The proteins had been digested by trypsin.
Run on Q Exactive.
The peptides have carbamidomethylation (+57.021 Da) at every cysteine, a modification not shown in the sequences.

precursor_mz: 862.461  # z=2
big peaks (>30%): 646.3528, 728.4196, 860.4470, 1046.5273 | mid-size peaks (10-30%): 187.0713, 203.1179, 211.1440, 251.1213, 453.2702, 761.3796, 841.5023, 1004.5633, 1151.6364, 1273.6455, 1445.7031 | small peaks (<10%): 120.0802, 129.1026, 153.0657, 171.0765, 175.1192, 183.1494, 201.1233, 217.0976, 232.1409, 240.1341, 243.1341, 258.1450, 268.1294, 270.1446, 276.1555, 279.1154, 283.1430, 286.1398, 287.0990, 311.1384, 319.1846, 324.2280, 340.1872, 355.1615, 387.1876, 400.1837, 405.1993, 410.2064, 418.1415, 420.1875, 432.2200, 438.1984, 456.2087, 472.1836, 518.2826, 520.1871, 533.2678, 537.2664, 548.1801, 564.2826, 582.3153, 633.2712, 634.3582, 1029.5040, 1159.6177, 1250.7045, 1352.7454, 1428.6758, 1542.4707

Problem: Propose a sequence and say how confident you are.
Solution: EGVSTVFYIPLIEEK
Est. probability: 99%

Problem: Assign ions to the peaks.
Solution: 276.1555 is y2+; 405.1993 is y3+; 518.2826 is y4+; 728.4196 is y6+; 841.5023 is y7+; 1004.5633 is y8+; 1151.6364 is y9+; 1250.7045 is y10+; 187.0713 is b2+; 286.1398 is b3+; 129.1026 is y1-H2O+; 387.1876 is y3-H2O+; 268.1294 is b3-H2O+; 355.1615 is b4-H2O+; 456.2087 is b5-H2O+; 258.1450 is a3+; 324.2280 is internal IPL; 410.2064 is internal VFY; 453.2702 is internal PLIE; 582.3153 is internal PLIEE; 120.0802 is immonium F
Likely co-fragmented peptide: FMGDNIWVDLTAEGR (2+, m/z 862.41): 175.1192 is y1+; 232.1409 is y2+; 279.1154 is b2+; 432.2200 is y4+; 533.2678 is y5+; 646.3528 is y6+; 761.3796 is y7+; 860.4470 is y8+; 1046.5273 is y9+; 1159.6177 is y10+; 1445.7031 is y13+